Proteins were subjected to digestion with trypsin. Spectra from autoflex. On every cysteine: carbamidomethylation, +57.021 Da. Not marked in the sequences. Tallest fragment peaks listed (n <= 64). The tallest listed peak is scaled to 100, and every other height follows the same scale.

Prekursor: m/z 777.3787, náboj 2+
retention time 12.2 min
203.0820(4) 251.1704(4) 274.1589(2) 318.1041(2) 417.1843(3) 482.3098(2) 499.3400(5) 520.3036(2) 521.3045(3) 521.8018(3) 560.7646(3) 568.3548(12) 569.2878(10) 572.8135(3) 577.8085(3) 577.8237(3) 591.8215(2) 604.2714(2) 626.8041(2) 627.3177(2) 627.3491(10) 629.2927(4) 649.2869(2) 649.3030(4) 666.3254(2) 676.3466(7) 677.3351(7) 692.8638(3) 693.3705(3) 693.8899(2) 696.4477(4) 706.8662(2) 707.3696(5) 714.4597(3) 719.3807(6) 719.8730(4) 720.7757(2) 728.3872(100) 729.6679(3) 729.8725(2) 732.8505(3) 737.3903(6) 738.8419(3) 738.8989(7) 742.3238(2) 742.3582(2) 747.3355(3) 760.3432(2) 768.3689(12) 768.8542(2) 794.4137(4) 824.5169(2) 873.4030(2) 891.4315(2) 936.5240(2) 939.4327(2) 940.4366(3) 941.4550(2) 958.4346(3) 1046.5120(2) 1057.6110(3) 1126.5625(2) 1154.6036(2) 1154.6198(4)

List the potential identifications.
{"AMVDSQQKS(+79.97)PVKR": "98%"}

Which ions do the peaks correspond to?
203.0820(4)[b2] 251.1704(4)[?] 274.1589(2)[a3] 318.1041(2)[?] 417.1843(3)[b4] 482.3098(2)[y4-NH3] 499.3400(5)[y4] 520.3036(2)[y9-H3PO4²⁺] 521.3045(3)[?] 521.8018(3)[?] 560.7646(3)[?] 568.3548(12)[y5-H3PO4] 569.2878(10)[y9²⁺] 572.8135(3)[?] 577.8085(3)[?] 577.8237(3)[y10-H3PO4²⁺] 591.8215(2)[?] 604.2714(2)[?] 626.8041(2)[y10²⁺] 627.3177(2)[?] 627.3491(10)[y11-H3PO4²⁺] 629.2927(4)[?] 649.2869(2)[?] 649.3030(4)[y5-NH3] 666.3254(2)[y5] 676.3466(7)[y11²⁺] 677.3351(7)[?] 692.8638(3)[y12-H3PO4²⁺] 693.3705(3)[y12-H3PO4²⁺ isotope] 693.8899(2)[?] 696.4477(4)[y6-H3PO4] 706.8662(2)[?] 707.3696(5)[?] 714.4597(3)[?] 719.3807(6)[?] 719.8730(4)[?] 720.7757(2)[?] 728.3872(100)[prec-H3PO4²⁺] 729.6679(3)[?] 729.8725(2)[?] 732.8505(3)[y12-H2O²⁺] 737.3903(6)[?] 738.8419(3)[?] 738.8989(7)[?] 742.3238(2)[b7-H2O] 742.3582(2)[?] 747.3355(3)[?] 760.3432(2)[b7] 768.3689(12)[prec-H2O²⁺] 768.8542(2)[prec-NH3²⁺] 794.4137(4)[y6] 824.5169(2)[y7-H3PO4] 873.4030(2)[?] 891.4315(2)[?] 936.5240(2)[?] 939.4327(2)[?] 940.4366(3)[?] 941.4550(2)[?] 958.4346(3)[?] 1046.5120(2)[?] 1057.6110(3)[?] 1126.5625(2)[?] 1154.6036(2)[?] 1154.6198(4)[y10-H3PO4]

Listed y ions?
y4, y5, y6, y9, y10 and y11.

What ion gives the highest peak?
m/z 728.3872, ion prec-H3PO4²⁺, the whole peptide after loss of phosphoric acid.

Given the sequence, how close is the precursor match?
With a calculated m/z of 777.3789, the error comes to -0.3 ppm.

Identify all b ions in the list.
b2, b4 and b7.